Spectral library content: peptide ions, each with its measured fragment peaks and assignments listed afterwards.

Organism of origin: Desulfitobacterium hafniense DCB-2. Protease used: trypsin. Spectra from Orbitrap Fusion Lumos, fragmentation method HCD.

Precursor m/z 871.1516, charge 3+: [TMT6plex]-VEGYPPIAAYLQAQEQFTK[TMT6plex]
peak 1127.640 I=19 (b9)
peak 1080.597 I=15 (y7)
peak 1056.604 I=14 (b8)
peak 985.564 I=11 (b7)
peak 942.544 I=28
peak 881.500 I=11 (y5)
peak 843.528 I=19
peak 829.460 I=18
peak 828.484 I=17
peak 812.489 I=26
peak 800.480 I=13
peak 758.439 I=75
peak 757.436 I=18
peak 752.456 I=12 (y4)
peak 722.392 I=10
peak 716.373 I=10
peak 701.417 I=14
peak 699.430 I=11
peak 698.445 I=15
peak 678.372 I=100 (b4)
peak 650.377 I=16 (a4)
peak 624.398 I=16 (y3)
peak 601.356 I=13
peak 586.346 I=16
peak 585.361 I=14
peak 528.805 I=14
peak 515.308 I=16 (b3)
peak 493.286 I=13
peak 477.328 I=17 (y2)
peak 472.276 I=12
peak 458.285 I=11 (b2)
peak 436.743 I=19
peak 388.217 I=42
peak 379.237 I=15 (PPIA internal)
peak 376.280 I=19 (y1)
peak 360.202 I=18
peak 230.172 I=28 (intact tag)
peak 178.256 I=19
peak 178.249 I=13
peak 136.077 I=26 (imm. Y)
How sure: 0.99

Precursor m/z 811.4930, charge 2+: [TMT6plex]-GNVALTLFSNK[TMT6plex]
peak 1466.857 I=14
peak 1464.848 I=18
peak 1463.846 I=16
peak 1446.830 I=7
peak 1392.810 I=6
peak 1132.660 I=11 (b9)
peak 1122.679 I=25 (y8)
peak 1051.640 I=19 (y7)
peak 1045.629 I=21 (b8)
peak 1017.636 I=6 (a8)
peak 938.556 I=31 (y6)
peak 898.561 I=24 (b7)
peak 880.551 I=15 (b7-18)
peak 870.566 I=7 (a7)
peak 837.507 I=26 (y5)
peak 802.982 I=6 (precursor-17^2+)
peak 785.476 I=49 (b6)
peak 767.466 I=18 (b6-18)
peak 757.483 I=9 (a6)
peak 741.448 I=8
peak 724.423 I=32 (y4)
peak 684.428 I=50 (b5)
peak 656.432 I=13 (a5)
peak 577.355 I=30 (y3)
peak 571.344 I=77 (b4)
peak 543.348 I=11 (a4)
peak 500.306 I=51 (b3)
peak 490.322 I=20 (y2)
peak 472.311 I=47 (a3)
peak 401.237 I=57 (b2)
peak 400.279 I=5
peak 376.278 I=20 (y1)
peak 373.242 I=17 (a2)
peak 313.246 I=5
peak 287.194 I=20 (b1)
peak 230.172 I=100 (intact tag)
peak 188.161 I=6
peak 186.154 I=5
peak 178.257 I=7
peak 178.251 I=36
How sure: 0.99

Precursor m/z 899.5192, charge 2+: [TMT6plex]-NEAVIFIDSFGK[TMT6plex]
peak 1326.773 I=5
peak 1156.674 I=20
peak 1155.671 I=8 (y8)
peak 1132.632 I=15
peak 1131.628 I=6 (b8)
peak 1042.586 I=11 (y7)
peak 1017.611 I=6
peak 904.523 I=17
peak 903.523 I=10 (b6)
peak 895.517 I=9 (y6)
peak 782.431 I=16 (y5)
peak 756.451 I=30 (b5)
peak 667.403 I=34 (y4)
peak 643.367 I=52 (b4)
peak 615.372 I=17 (a4)
peak 580.371 I=10 (y3)
peak 572.402 I=7
peak 556.767 I=5
peak 544.298 I=61 (b3)
peak 516.303 I=11 (a3)
peak 507.236 I=8
peak 475.348 I=12
peak 473.332 I=6
peak 473.260 I=44 (b2)
peak 445.265 I=16 (a2)
peak 433.301 I=22 (y2)
peak 378.934 I=5
peak 376.279 I=34 (y1)
peak 344.216 I=23 (b1)
peak 343.257 I=6
peak 233.167 I=7
peak 230.172 I=100 (intact tag)
peak 227.104 I=9
peak 212.104 I=7
peak 188.161 I=8
peak 183.151 I=5
peak 178.252 I=57
peak 176.161 I=6
peak 136.077 I=11
peak 120.082 I=16 (imm. F)
How sure: 0.99

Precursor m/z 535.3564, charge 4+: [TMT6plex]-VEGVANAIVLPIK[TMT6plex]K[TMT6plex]
peak 1001.711 I=8
peak 998.707 I=7
peak 983.581 I=7 (b8)
peak 943.677 I=13 (y4)
peak 870.494 I=46 (b7)
peak 842.496 I=8 (a7)
peak 800.459 I=35
peak 799.457 I=27 (b6)
peak 789.557 I=9
peak 786.553 I=20
peak 785.553 I=10
peak 718.873 I=10
peak 685.413 I=35 (b5)
peak 637.361 I=9
peak 635.463 I=12
peak 614.375 I=57 (b4)
peak 586.380 I=15 (a4)
peak 578.922 I=38 (y6^2+ isotope)
peak 578.419 I=34 (y6^2+)
peak 552.305 I=9
peak 529.387 I=31 (y5^2+ isotope)
peak 528.886 I=26 (y5^2+)
peak 515.307 I=27 (b3)
peak 472.343 I=100 (y4^2+)
peak 435.751 I=14
peak 424.318 I=9
peak 415.040 I=22
peak 376.279 I=9 (y1)
peak 344.978 I=9
peak 299.064 I=54
peak 281.053 I=8
peak 230.172 I=25 (intact tag)
peak 213.161 I=7 (IV internal)
peak 186.089 I=23 (AN internal)
peak 185.166 I=11 (IV-28 internal)
peak 178.257 I=11
peak 178.251 I=44
peak 167.056 I=7
peak 149.046 I=9
peak 120.082 I=8
How sure: 0.99